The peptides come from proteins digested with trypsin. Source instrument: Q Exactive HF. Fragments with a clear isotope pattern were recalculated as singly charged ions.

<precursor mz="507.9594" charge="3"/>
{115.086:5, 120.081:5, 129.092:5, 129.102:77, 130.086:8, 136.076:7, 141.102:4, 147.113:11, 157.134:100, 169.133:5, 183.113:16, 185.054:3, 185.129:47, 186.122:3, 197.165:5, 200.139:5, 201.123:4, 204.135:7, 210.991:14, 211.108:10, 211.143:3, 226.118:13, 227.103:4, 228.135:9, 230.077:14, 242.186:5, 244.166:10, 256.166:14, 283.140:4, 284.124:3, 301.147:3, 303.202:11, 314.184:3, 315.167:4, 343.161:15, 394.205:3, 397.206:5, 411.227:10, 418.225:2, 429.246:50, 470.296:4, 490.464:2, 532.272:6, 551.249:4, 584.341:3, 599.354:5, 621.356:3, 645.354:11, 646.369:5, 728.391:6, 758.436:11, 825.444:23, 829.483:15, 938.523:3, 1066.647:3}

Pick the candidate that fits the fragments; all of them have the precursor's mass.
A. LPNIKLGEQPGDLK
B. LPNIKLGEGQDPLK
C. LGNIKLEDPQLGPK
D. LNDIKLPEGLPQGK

D - LNDIKLPEGLPQGK. The b and y ion matches total 3 for A, 3 for B, 2 for C and 10 for D.

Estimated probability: 0.99
Annotation: 129.102 (y1-H2O) | 130.086 (y1-NH3) | 147.113 (y1) | 186.122 (y2-H2O) | 200.139 (a2) | 204.135 (y2) | 211.108 (b2-NH3) | 228.135 (b2) | 283.140 (int(PQG)) | 284.124 (int(PEG)) | 314.184 (y3-H2O) | 315.167 (a3) | 343.161 (b3) | 397.206 (int(LPEG)) | 429.246 (y4) | 470.296 (int(DIKL)) | 584.341 (b5) | 599.354 (y6) | 728.391 (y7) | 825.444 (y8) | 938.523 (y9)